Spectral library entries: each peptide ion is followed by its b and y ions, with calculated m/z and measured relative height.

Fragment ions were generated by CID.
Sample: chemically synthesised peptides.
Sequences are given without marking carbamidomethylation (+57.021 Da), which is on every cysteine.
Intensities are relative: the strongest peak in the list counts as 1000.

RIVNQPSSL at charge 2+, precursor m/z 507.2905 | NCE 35
(611.36,1000) b5
(403.22,866) y4
(795.45,237) b7
(369.26,206) b3
(219.13,144) y2
(645.32,144) y6
(441.74,134) b8²⁺
(483.30,124) b4
(882.48,113) b8
(531.28,82) y5
(354.71,62) b6²⁺
(398.23,62) b7²⁺
(270.19,21) b2
(306.17,21) y3
(744.39,21) y7

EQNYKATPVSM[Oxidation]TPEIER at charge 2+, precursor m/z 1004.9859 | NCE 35
(1174.58,1000) y10
(1346.66,490) y12
(1275.62,428) y11
(835.39,286) b7
(978.46,224) y8
(876.44,184) y15²⁺
(643.34,163) y5
(734.35,143) b6
(940.46,143) y16²⁺
(819.41,102) y14²⁺
(1474.76,102) y13
(737.88,82) y13²⁺
(744.39,82) y6
(417.25,61) y3
(489.73,61) y8²⁺
(535.21,61) b4
(891.42,41) y7
(932.45,41) b8
(1031.52,41) b9
(1366.63,41) b12
(1834.85,41) b16
(663.31,20) b5
(1077.52,20) y9
(1265.58,20) b11
(1592.73,20) b14

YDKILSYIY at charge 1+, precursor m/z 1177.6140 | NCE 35
(996.54,1000) b8
(883.46,430) b7
(633.36,190) b5
(720.39,120) b6
(520.28,100) b4
(899.52,50) y7
(407.19,20) b3
(1014.55,10) y8

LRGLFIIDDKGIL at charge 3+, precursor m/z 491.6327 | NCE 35
(671.40,1000) b12²⁺
(407.27,380) b7²⁺
(660.36,330) y6
(387.22,320) y7²⁺
(700.45,270) b6
(350.73,180) b6²⁺
(440.30,170) b4
(773.44,120) y7
(464.78,100) b8²⁺
(443.77,70) y8²⁺
(614.86,70) b11²⁺
(680.40,70) y12²⁺
(587.37,60) b5
(522.30,50) b9²⁺
(545.33,50) y5
(586.35,30) b10²⁺
(294.19,10) b5²⁺
(430.30,10) y4
(573.84,10) y10²⁺
(602.35,10) y11²⁺

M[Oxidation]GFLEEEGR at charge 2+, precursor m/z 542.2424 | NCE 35
(732.35,1000) y6
(619.27,710) y5
(352.13,610) b3
(490.23,380) y4
(205.06,200) b2
(879.42,160) y7
(465.22,150) b4
(361.18,120) y3
(594.26,120) b5
(232.14,110) y2
(852.34,70) b7
(936.44,70) y8
(723.30,40) b6
(440.21,30) y7²⁺
(909.37,10) b8

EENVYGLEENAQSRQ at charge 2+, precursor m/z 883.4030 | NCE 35
(810.37,1000) b14²⁺
(961.43,180) y8
(1131.54,180) y10
(754.36,170) y13²⁺
(832.39,120) y7
(390.21,110) y3
(703.35,110) y6
(589.31,90) y5
(1294.60,90) y11
(518.27,80) y4
(635.27,80) b5
(1393.67,80) y12
(697.34,50) y12²⁺
(805.37,50) b7
(472.20,40) b4
(1248.54,40) b11
(373.14,30) b3
(934.42,30) b8
(1074.52,30) y9
(1376.60,30) b12
(303.18,20) y2
(647.80,20) y11²⁺
(692.29,20) b6
(818.88,20) y14²⁺
(1063.46,20) b9
(1177.50,10) b10

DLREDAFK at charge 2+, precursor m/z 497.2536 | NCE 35
(439.74,1000) y7²⁺
(629.29,310) b5
(365.22,240) y3
(847.39,230) b7
(514.26,90) b4
(700.33,90) b6
(480.25,40) y4
(147.11,30) y1
(294.18,30) y2
(383.20,20) y6²⁺
(609.29,10) y5

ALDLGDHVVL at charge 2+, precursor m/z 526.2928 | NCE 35
(460.75,1000) b9²⁺
(920.48,780) b9
(821.42,300) b8
(867.46,180) y8
(639.35,130) y6
(411.21,100) b8²⁺
(231.17,80) y2
(300.16,80) b3
(413.24,80) b4
(752.43,60) y7
(185.13,40) b2
(434.23,30) y8²⁺
(470.26,30) b5
(467.30,20) y4
(490.77,20) y9²⁺
(582.32,20) y5
(722.35,20) b7

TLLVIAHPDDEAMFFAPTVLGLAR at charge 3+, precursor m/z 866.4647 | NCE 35
(826.51,1000) y8
(850.92,430) b15²⁺
(777.39,410) b14²⁺
(897.55,380) y9
(1044.62,310) y10
(886.44,270) b16²⁺
(1091.57,200) b20²⁺
(703.85,160) b13²⁺
(529.35,130) y5
(413.76,110) y8²⁺
(416.26,110) y4
(1406.70,110) b13
(1176.62,100) b22²⁺
(638.33,90) b12²⁺
(1275.66,90) b12
(1191.69,70) y11
(1120.08,60) b21²⁺
(1212.14,50) b23²⁺
(596.35,40) y11²⁺
(729.46,40) y7
(449.28,30) y9²⁺
(628.41,30) y6
(661.87,30) y12²⁺
(1029.51,30) y19²⁺
(1035.02,30) b19²⁺
(1553.77,30) b14
(1771.87,30) b16
(359.24,20) y3
(522.81,20) y10²⁺
(697.39,20) y13²⁺
(748.47,20) b7
(845.52,20) b8
(925.46,20) y17²⁺
(993.99,20) y18²⁺
(1700.84,20) b15
(611.41,10) b6
(1075.58,10) b10
(1135.59,10) y21²⁺
(1204.62,10) b11

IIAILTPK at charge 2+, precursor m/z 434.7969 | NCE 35
(642.42,1000) y6
(227.18,320) b2
(345.21,90) y3
(571.38,80) y5
(411.30,70) b4
(458.30,70) y4
(524.38,70) b5
(298.21,60) b3
(147.11,50) y1
(722.48,50) b7
(755.50,30) y7
(244.17,20) y2
(378.25,20) y7²⁺
(625.43,10) b6

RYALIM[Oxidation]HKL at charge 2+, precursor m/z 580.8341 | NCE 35
(515.29,1000) b8²⁺
(764.41,80) b6
(901.47,80) b7
(617.38,50) b5
(260.20,40) y2
(451.24,40) b7²⁺
(544.29,40) y4
(397.26,30) y3
(504.29,30) b4
(391.21,10) b3
(502.78,10) y8²⁺